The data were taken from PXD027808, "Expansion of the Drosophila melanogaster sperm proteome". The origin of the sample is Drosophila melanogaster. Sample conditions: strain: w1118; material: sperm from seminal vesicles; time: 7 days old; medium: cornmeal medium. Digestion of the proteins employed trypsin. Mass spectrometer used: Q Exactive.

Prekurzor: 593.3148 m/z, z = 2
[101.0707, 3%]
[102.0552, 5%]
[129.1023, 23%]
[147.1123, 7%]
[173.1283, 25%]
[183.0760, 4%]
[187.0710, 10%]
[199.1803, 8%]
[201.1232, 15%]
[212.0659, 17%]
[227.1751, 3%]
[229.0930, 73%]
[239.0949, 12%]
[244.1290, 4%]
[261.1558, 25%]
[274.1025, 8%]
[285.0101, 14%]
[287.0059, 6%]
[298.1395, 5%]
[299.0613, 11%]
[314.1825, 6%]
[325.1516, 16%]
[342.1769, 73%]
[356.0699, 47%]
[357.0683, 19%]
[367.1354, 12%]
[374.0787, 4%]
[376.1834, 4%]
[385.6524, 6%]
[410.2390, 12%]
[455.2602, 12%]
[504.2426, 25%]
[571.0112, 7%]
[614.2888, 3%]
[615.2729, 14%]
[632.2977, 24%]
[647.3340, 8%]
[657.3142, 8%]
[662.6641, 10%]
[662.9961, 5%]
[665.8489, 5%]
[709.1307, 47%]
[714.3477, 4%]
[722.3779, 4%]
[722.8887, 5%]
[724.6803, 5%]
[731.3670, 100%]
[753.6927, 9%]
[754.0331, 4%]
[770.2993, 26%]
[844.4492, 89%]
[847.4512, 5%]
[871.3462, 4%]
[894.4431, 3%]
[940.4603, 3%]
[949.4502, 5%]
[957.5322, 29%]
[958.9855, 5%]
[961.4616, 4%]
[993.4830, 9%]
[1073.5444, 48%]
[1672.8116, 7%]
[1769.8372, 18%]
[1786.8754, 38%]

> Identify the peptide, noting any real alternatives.
NNLIVQGADNK
How sure: firm, 99%
Lower-ranked matches: nothing close

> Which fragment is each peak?
101.0707 immonium Q | 129.1023 y1-H2O | 147.1123 y1 | 187.0710 int AD | 199.1803 int LI-CO | 212.0659 b2-NH3 | 227.1751 int LI | 229.0930 b2 | 244.1290 y2-NH3 | 261.1558 y2 | 314.1825 a3 | 325.1516 b3-NH3 | 342.1769 b3 | 376.1834 y3 | 455.2602 b4 | 504.2426 y5 | 614.2888 y6-H2O | 615.2729 y6-NH3 | 632.2977 y6 | 714.3477 y7-NH3 | 722.3779 b7-NH3 | 731.3670 y7 | 844.4492 y8 | 957.5322 y9
Likely co-fragmented peptide: LSGEAQNNDIKEPESIKEENK/4 at m/z 593.79, with 201.1232 b2 | 647.3340 y5 | 847.4512 y7 | 1073.5444 y9 | 1786.8754 y15